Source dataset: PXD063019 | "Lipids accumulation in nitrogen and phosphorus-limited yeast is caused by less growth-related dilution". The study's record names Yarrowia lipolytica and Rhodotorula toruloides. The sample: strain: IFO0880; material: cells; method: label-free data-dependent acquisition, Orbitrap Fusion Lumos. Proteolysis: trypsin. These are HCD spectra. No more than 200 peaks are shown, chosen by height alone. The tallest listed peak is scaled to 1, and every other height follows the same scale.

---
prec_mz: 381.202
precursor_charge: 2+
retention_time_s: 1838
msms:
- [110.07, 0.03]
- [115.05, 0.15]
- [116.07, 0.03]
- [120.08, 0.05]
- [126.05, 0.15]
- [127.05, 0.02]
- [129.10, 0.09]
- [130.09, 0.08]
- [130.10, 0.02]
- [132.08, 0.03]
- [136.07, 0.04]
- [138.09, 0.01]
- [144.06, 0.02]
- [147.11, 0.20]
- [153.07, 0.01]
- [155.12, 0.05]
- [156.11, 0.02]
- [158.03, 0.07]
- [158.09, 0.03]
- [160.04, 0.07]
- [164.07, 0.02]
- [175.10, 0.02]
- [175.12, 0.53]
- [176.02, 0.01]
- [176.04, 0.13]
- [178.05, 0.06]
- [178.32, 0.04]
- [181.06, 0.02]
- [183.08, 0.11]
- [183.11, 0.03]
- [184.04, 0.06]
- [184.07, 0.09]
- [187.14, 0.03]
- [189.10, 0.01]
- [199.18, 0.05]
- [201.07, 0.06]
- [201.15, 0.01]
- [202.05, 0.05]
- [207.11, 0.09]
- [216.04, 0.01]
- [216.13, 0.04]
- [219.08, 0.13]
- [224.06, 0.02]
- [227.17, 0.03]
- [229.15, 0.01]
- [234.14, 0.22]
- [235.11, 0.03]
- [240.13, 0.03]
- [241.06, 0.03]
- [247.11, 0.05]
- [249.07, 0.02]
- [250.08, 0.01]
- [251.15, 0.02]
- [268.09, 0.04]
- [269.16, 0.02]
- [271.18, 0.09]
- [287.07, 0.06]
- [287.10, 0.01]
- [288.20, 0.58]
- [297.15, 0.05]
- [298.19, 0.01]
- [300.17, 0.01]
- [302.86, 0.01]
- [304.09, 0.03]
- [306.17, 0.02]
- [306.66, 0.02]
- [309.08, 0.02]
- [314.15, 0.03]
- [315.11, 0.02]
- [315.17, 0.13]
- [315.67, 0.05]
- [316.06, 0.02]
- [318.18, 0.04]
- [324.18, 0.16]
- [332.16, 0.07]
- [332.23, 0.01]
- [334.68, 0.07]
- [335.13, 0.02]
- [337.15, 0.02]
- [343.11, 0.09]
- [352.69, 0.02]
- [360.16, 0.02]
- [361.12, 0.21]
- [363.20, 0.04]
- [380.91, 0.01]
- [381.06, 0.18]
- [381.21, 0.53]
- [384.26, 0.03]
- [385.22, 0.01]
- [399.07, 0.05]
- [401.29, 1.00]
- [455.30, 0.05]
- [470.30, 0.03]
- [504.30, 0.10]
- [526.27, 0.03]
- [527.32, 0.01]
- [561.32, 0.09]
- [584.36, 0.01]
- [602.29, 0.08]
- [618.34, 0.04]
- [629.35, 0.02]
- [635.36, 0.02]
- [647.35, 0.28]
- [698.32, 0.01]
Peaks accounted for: 175.12 (y1), 288.20 (y2), 401.29 (y3), 647.35 (y5), 324.18 (y5^2), 352.69 (y6^2), 115.05 (b2), 361.12 (b4), 158.09 (y1-NH3), 271.18 (y2-NH3), 384.26 (y3-NH3), 629.35 (y5-H2O), 315.17 (y5-H2O^2), 315.67 (y5-NH3^2), 343.11 (b4-H2O), 199.18 (LL-CO internal), 227.17 (LL internal), 304.09 (GMD internal), 360.16 (MDL internal)
Best hit: GGMDLLR (confidence 0.85) / other (confidence 0.15)
Modifications: none
Monoisotopic mass: 760.3902 Da
Explained intensity: 45%
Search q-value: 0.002
From protein: Uncharacterized protein (Rt10032_c05g2240, A0A511KCX8)
Neutral mass: 760.389 Da
Residues the ladder does not order: M3-D4